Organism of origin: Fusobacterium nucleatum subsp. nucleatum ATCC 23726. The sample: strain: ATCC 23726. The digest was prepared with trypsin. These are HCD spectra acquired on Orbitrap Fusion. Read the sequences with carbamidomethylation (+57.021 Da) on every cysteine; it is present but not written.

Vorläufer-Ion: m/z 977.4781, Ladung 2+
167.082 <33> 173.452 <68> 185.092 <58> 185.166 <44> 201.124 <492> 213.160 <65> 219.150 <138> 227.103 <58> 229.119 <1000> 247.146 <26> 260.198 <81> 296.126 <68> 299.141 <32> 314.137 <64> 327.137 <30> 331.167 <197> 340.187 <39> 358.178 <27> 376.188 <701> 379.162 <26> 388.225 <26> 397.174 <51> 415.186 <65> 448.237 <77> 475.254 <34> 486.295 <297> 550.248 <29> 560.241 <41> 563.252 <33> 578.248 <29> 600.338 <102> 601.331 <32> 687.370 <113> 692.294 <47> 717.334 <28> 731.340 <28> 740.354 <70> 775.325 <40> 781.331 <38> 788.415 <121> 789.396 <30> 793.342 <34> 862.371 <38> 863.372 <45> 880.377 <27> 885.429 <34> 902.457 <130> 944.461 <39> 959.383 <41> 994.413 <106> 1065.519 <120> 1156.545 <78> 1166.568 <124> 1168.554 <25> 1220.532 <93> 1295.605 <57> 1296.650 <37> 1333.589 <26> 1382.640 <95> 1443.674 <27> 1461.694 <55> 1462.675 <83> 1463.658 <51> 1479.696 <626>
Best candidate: DIFVPSETYNTSNPELK
Estimated confidence: high, 99%
Lower-ranked matches: none
Error: +2.5 ppm | Organism: Fusobacterium nucleatum | Precursor neutral mass: 1952.942 Da | Stretches of unproven order: D1-I2, P14-E15, L16-K17
Peak annotations:
- 260.198: y2 +LK
- 486.295: y4 +PE
- 600.338: y5 +N
- 687.370: y6 +S
- 788.415: y7 +T
- 902.457: y8 +N
- 1065.519: y9 +Y
- 1166.568: y10 +T
- 1295.605: y11 +E
- 1382.640: y12 +S
- 1479.696: y13 +P
- 740.354: y13^2+
- 229.119: b2 +DI
- 376.188: b3 +F
- 475.254: b4 +V
- 885.429: y8-NH3
- 1461.694: y13-H2O
- 1462.675: y13-NH3
- 731.340: y13-H2O^2+
- 358.178: b3-H2O
- 201.124: a2
- 167.082: int PS-H2O
- 185.092: int PS
- 219.150: int FV-CO
- 227.103: int PE
- 247.146: int FV
- 296.126: int PSE-H2O
- 314.137: int PSE
- 340.187: int PEL
- 379.162: int TYN
- 415.186: int PSET
- 578.248: int PSETY
- 692.294: int PSETYN